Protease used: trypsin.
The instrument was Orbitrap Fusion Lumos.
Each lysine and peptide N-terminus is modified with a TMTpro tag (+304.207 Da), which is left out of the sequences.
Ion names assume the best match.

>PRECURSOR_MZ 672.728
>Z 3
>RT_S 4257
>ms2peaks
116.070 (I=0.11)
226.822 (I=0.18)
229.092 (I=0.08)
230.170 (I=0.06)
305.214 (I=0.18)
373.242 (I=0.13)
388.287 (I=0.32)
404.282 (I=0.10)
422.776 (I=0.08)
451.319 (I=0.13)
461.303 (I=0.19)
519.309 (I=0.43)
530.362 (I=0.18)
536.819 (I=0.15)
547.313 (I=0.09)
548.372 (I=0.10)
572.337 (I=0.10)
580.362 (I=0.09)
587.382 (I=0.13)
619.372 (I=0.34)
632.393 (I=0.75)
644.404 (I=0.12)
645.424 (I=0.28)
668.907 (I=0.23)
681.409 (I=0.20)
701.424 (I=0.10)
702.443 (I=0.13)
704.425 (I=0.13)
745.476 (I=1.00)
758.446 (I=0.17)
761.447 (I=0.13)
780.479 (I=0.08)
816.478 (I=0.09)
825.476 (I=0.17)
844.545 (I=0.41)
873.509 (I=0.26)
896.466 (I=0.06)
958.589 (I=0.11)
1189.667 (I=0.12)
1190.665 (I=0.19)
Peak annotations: {"116.070": "y_1", "229.092": "NN internal", "305.214": "tag ion", "404.282": "b_1", "519.309": "b_2", "530.362": "y_2-18", "548.372": "y_2", "587.382": "GPK internal", "632.393": "b_3", "644.404": "GGPK internal", "645.424": "y_3", "702.443": "y_4", "745.476": "b_4", "844.545": "b_5", "873.509": "y_7", "958.589": "b_6"}
Rank 1: VDILVNNAGGGGPKP - firm
Elemental formula: C77[13C]14H152N20[15N]4O26
Explained intensity: 55%
Measured neutral mass: 2015.162 Da
Order not fixed by the main ion series: N7-A8